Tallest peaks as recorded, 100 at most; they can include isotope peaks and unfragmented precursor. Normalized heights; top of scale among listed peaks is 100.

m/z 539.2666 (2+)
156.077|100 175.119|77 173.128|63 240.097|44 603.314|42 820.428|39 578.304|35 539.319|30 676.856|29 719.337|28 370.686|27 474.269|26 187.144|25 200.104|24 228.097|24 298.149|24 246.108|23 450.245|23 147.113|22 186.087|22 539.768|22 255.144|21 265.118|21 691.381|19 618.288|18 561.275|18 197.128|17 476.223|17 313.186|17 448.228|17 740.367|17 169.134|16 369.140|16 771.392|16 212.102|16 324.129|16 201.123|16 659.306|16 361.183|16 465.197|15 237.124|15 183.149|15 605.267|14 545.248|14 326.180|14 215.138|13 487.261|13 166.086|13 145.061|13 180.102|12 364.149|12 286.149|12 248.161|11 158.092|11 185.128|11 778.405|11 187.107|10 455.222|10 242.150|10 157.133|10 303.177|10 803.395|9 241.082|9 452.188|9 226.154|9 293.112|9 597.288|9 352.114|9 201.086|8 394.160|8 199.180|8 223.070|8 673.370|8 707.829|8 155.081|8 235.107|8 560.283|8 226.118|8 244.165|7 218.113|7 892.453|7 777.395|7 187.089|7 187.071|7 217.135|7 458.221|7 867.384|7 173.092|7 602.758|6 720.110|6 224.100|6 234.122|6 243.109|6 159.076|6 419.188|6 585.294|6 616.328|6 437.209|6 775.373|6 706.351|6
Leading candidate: EQELQFQR (fairly confident)
Modified residues: none
Formula: C46H72N14O16
Calculated monoisotopic mass: 1076.5251 Da
Precursor error: -6.0 ppm
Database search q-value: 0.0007
Taxon: Homo sapiens
Precursor neutral mass: 1076.519 Da
Residues whose order the peaks leave open: E1-Q2
Ion assignments:
- y(1)-NH3, 158.092
- y(1), 175.119
- b(2)-H2O, 240.097
- b(2)-NH3, 241.082
- y(2)-NH3, 286.149
- y(2), 303.177
- b(3)-H2O, 369.140
- y(3), 450.245
- y(4)-NH3, 561.275
- y(4), 578.304
- y(5), 691.381
- y(6), 820.428

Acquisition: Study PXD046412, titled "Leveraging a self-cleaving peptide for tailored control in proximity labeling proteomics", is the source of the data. The sample analysed here came from Homo sapiens. The study tests a T2A self-cleaving peptide and a non-cleavable mutant as matched controls for TurboID proximity labeling, so that the protein of interest is present in both experimental and control setups. It is applied to find interactors of the glucocorticoid receptor and the SARS-CoV-2 nucleocapsid and NSP7 proteins in doxycycline-inducible human cells. Experimental condition: material: cells; extract: streptavidin pull-down of biotinylated proteins. Proteolytic enzyme: trypsin. Acquisition was done on Q Exactive HF. Processing: isotope clusters collapsed and converted to charge 1; other peaks left as measured.